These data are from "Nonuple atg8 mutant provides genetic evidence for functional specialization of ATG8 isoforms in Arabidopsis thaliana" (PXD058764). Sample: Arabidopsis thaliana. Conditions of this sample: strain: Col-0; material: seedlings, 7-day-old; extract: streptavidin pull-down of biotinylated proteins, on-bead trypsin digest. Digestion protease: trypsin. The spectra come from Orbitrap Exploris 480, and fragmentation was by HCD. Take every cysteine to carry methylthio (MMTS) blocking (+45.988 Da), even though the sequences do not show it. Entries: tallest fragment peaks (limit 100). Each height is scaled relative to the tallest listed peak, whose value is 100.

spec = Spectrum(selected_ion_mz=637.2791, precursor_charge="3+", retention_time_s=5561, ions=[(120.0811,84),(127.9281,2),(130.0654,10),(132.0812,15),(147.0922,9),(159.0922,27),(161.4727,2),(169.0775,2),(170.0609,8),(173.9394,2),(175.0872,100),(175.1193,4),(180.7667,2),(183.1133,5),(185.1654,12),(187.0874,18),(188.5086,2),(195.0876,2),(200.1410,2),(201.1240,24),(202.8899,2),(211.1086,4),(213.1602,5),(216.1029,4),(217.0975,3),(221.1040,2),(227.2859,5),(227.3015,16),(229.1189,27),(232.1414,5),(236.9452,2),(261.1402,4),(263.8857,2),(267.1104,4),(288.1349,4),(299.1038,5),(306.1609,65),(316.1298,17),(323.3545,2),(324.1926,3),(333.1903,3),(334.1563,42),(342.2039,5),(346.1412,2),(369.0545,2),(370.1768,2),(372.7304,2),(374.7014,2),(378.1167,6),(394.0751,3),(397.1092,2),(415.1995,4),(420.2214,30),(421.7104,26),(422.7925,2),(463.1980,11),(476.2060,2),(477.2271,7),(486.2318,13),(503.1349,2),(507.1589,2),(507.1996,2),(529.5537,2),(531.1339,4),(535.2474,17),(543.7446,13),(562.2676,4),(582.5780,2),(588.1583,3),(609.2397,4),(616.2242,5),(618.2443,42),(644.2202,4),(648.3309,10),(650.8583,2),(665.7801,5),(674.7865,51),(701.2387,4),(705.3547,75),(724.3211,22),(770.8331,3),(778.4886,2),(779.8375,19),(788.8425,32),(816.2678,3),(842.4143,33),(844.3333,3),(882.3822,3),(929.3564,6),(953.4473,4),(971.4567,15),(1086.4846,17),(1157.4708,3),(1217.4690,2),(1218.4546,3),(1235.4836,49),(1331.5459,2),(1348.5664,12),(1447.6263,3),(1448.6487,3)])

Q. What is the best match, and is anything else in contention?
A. FWEVICDEHGIDSTGR (0.99)

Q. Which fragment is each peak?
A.
  175.12 y1 +R
  232.14 y2 +G
  333.19 y3 +T
  420.22 y4 +S
  535.25 y5 +D
  648.33 y6 +I
  705.35 y7 +G
  842.41 y8 +H
  421.71 y8++
  971.46 y9 +E
  486.23 y9++
  1086.48 y10 +D
  543.74 y10++
  1235.48 y11 +C
  618.24 y11++
  1348.57 y12 +I
  674.79 y12++
  1447.63 y13 +V
  724.32 y13++
  788.84 y14++ +E
  334.16 b2 +FW
  463.20 b3 +E
  562.27 b4 +V
  953.45 y9-H2O
  477.23 y9-H2O++
  1217.47 y11-H2O
  1218.45 y11-NH3
  609.24 y11-H2O++
  1331.55 y12-NH3
  665.78 y12-H2O++
  779.84 y14-H2O++
  306.16 a2
  185.17 int(VI-CO)
  195.09 int(HG)
  201.12 int(EV-CO)
  211.11 int(EV-H2O)
  213.16 int(VI)
  229.12 int(EV)
  267.11 int(EH)
  288.13 int(WE-CO)
  316.13 int(WE)
  324.19 int(EVI-H2O)
  342.20 int(EVI)
  378.12 int(ICD)
  394.08 int(CDE)
  415.20 int(WEV)
  507.16 int(ICDE)
  531.13 int(CDEH)
  120.08 imm F
  159.09 imm W

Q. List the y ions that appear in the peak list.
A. y1, y2, y3, y4, y5, y6, y7, y8, y9, y10, y11, y12, y13 and y14.

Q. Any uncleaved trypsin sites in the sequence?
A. Missed cleavages: none.